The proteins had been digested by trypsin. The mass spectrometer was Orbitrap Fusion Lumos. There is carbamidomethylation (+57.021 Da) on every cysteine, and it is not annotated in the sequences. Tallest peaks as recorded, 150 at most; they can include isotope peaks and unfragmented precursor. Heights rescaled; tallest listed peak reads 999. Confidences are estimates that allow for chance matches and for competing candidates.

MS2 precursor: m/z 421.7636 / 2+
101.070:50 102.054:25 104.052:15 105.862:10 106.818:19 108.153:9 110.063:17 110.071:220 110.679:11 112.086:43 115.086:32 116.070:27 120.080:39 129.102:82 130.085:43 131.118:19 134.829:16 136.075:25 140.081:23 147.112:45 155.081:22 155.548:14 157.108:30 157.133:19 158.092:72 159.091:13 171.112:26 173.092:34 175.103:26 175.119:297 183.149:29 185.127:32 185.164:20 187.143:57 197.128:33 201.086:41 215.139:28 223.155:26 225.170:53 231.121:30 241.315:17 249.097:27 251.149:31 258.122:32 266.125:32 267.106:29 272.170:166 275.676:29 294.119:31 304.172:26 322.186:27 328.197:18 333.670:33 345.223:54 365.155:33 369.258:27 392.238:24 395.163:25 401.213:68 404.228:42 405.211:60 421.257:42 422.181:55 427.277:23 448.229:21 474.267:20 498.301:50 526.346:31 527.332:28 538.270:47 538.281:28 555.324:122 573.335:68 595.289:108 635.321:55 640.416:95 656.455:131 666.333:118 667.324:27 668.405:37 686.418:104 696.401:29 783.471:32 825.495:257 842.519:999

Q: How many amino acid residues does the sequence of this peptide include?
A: 7 residues long.

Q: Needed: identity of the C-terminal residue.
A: Arginine (R).

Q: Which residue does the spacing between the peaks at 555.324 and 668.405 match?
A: The spacing of 113.081 matches leucine or isoleucine (L/I), whose residue mass is 113.084.

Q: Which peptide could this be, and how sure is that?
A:
- RLVEGLR	99%

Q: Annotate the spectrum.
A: 842.519 (prec) | 175.119 (y1) | 555.324 (b5) | 686.418 (y6) | 640.416 (a6) | 158.092 (y1-NH3) | 573.335 (y5) | 345.223 (y3) | 498.301 (b4) | 112.086 (imm. R-NH3) | 668.405 (b6) | 157.108 (y1-H2O) | 527.332 (a5) | 369.258 (b3) | 102.054 (imm. E) | 474.267 (y4) | 328.197 (y3-NH3)

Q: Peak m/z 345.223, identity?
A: The identity of the m/z 345.223 peak is y3: the last 3 residues (GLR), charge 1+.

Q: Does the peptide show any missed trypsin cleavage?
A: Missed cleavage count: 1; located after R1.

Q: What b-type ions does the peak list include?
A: b3, b4, b5 and b6.